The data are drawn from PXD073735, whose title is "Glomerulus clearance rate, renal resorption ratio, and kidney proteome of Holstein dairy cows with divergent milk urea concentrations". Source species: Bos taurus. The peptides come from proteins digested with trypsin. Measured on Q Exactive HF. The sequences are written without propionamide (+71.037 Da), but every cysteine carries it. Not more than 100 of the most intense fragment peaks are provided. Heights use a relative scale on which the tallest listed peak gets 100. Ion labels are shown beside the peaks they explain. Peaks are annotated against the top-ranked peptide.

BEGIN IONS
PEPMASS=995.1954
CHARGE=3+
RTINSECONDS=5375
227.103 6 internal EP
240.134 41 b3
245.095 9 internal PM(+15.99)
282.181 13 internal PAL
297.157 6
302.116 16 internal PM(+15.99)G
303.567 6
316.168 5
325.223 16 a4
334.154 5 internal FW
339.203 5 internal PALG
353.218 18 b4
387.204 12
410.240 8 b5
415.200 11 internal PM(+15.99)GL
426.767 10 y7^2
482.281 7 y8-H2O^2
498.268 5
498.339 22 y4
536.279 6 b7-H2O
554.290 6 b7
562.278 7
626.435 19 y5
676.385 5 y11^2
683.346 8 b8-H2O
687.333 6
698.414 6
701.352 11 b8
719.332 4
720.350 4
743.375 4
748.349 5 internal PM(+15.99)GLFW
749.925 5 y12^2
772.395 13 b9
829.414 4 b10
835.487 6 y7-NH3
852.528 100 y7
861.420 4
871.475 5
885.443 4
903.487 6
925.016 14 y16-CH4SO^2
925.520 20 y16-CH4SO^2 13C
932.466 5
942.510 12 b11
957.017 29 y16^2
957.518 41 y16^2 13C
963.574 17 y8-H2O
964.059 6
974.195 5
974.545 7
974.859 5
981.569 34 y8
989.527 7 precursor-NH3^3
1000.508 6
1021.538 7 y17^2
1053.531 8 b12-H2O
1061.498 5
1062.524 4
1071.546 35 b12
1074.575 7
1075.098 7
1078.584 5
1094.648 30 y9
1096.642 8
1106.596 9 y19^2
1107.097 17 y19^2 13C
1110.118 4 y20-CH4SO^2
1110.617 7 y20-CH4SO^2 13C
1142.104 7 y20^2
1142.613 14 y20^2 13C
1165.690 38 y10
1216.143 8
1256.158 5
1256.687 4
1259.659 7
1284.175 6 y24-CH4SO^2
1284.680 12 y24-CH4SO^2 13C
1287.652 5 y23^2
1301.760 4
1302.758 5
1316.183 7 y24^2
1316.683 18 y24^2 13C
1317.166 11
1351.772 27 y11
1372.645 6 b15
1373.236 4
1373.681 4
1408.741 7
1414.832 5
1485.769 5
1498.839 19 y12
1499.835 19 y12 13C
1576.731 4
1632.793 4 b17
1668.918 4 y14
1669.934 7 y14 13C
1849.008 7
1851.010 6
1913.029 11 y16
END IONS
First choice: APALGGSFAGLEPM(+15.99)GLFWALEPEKPLLR, very strong, 98%
Chemical formula: C140H215N33O37S; Error: -1.1 ppm; Intensity explained: 78%; Bond coverage: 19 of 27; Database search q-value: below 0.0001; From protein: Acyl-CoA thioesterase 4 (DNAL1, F1MS49); Protein's organism: Bos taurus; Residues whose order the peaks leave open: A1-A3, G6-S7, P13-M14, P22-E23, P25-R28